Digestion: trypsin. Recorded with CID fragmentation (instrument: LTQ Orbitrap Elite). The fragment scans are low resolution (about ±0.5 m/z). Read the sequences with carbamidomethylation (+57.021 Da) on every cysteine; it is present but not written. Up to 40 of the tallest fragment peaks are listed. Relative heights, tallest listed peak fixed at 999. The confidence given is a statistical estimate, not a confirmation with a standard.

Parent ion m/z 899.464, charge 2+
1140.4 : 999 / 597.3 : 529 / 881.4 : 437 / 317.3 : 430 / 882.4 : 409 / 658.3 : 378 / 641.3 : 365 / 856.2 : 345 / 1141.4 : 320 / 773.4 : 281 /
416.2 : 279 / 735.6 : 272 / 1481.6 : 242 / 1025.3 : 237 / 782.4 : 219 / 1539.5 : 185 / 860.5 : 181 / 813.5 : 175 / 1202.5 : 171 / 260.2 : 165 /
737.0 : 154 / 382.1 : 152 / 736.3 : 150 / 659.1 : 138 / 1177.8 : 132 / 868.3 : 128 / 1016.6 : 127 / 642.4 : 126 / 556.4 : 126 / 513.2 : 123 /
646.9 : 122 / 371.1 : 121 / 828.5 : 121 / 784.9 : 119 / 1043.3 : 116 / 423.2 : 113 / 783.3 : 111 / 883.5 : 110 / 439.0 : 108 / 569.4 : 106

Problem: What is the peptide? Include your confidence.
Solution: (fo)-LADLRGQNEDQNVGIK
P(correct): 0.85

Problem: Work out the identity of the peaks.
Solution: {"260.2": "y2", "317.3": "y3", "416.2": "y4", "658.3": "y6", "773.4": "y7", "1016.6": "y9", "736.3": "y13++", "597.3": "b5", "782.4": "b7", "1025.3": "b9", "1140.4": "b10", "1481.6": "b13", "641.3": "y6-NH3", "423.2": "b4-H2O", "569.4": "a5", "513.2": "y5-NH3 or b9++", "642.4": "y6-NH3 13C", "783.3": "b7 13C", "1141.4": "b10 13C"}

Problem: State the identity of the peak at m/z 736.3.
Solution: At m/z 736.3: y13++, corresponding to the last 13 residues (LRGQNEDQNVGIK), charge 2+.